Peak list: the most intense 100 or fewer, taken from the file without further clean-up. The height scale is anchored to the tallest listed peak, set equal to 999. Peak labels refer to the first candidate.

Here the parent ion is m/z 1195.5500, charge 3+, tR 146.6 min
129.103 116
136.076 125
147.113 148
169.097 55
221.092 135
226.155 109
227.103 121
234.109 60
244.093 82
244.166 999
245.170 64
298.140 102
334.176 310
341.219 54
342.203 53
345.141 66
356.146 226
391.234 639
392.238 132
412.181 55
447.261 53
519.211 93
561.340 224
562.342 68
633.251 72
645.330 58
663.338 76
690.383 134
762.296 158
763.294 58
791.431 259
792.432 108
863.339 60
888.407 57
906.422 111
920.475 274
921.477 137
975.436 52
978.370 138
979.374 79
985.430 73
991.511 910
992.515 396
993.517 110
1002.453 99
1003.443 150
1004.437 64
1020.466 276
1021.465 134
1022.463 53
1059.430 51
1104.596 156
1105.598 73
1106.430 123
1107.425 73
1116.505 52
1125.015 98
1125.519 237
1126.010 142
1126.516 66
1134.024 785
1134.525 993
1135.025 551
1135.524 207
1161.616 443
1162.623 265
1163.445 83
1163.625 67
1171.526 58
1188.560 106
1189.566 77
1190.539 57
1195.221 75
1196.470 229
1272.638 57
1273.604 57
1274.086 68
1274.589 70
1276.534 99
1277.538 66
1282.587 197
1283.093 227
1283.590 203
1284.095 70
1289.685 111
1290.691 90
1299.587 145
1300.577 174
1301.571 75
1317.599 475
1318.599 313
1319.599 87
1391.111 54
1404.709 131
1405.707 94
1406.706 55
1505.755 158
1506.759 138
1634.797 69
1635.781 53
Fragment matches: y1 at 147.113, y2 at 244.166, y3 at 391.234, y5 at 561.340, y6 at 690.383, y7 at 791.431, y8 at 920.475, y9 at 991.511, y10 at 1104.596, y11 at 1161.616, y12 at 1289.685, y13 at 1404.709, y14 at 1505.755, y15 at 1634.797, y20^2 at 1134.024, y23^2 at 1282.587, b2 at 221.092, b3 at 334.176, b4 at 447.261, b6 at 663.338, b8 at 906.422, b9 at 1020.466, b11 at 1188.560, b12 at 1317.599, y1-H2O at 129.103, y2-H2O at 226.155, y12-NH3 at 1272.638, y20-H2O^2 at 1125.015, y20-NH3^2 at 1125.519, y23-NH3^2 at 1274.086, b8-H2O at 888.407, b9-H2O at 1002.453, b9-NH3 at 1003.443, b11-NH3 at 1171.526, b12-H2O at 1299.587, b12-NH3 at 1300.577, p^3 at 1195.221, internal-PA at 169.097, internal-EP at 227.103, internal-DQ at 244.093, internal-PAE at 298.140, internal-ILD at 342.203, internal-TDQ at 345.141, internal-EPE at 356.146, internal-NPAE at 412.181, internal-PEEY at 519.211, internal-PEEYN at 633.251, internal-PEEYNE at 762.296, imm Y at 136.076, y2 isotope at 245.170, y3 isotope at 392.238, y5 isotope at 562.342, internal-PEEYNE isotope at 763.294, y7 isotope at 792.432, y8 isotope at 921.477, y9 isotope at 992.515, y9 2nd isotope at 993.517, b9-NH3 isotope at 1004.437, b9 isotope at 1021.465, b9 2nd isotope at 1022.463, y10 isotope at 1105.598, y20^2 isotope at 1134.525, y20^2 2nd isotope at 1135.025, y20^2 3rd isotope at 1135.524, y11 isotope at 1162.623, y11 2nd isotope at 1163.625, b11 isotope at 1189.566, y23-NH3^2 isotope at 1274.589, y23^2 isotope at 1283.093, y23^2 2nd isotope at 1283.590, y23^2 3rd isotope at 1284.095, y12 isotope at 1290.691, b12-NH3 isotope at 1301.571, b12 isotope at 1318.599, b12 2nd isotope at 1319.599, y13 isotope at 1405.707, y13 2nd isotope at 1406.706, y14 isotope at 1506.759
What it could be:
1) GYILDTDQNPAEPEEYNETDQGIAETEGLFPK with an M+1 precursor (probable)
Modifications: none | Bond coverage: 22 of 31 | From protein: Hemogen (HEMGN, Q9BXL5) | Taxon: Homo sapiens | Precursor neutral mass: 3583.628 Da (M+1 peak) | Order not shown by the fragments: G1-Y2, D5-T6, D7-Q8, P10-A11, P13-N17, G28-L29

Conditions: The sample was taken from Homo sapiens. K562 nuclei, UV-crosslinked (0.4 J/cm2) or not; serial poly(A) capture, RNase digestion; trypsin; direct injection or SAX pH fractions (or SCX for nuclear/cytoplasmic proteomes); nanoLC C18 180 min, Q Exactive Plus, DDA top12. Conditions of this sample: strain: K562; material: cytoplasmic fraction; extract: total protein; method: nanoLC-MS/MS Q Exactive Plus, data-dependent. Digestion was done with trypsin. The technique used to fragment the peptides was HCD.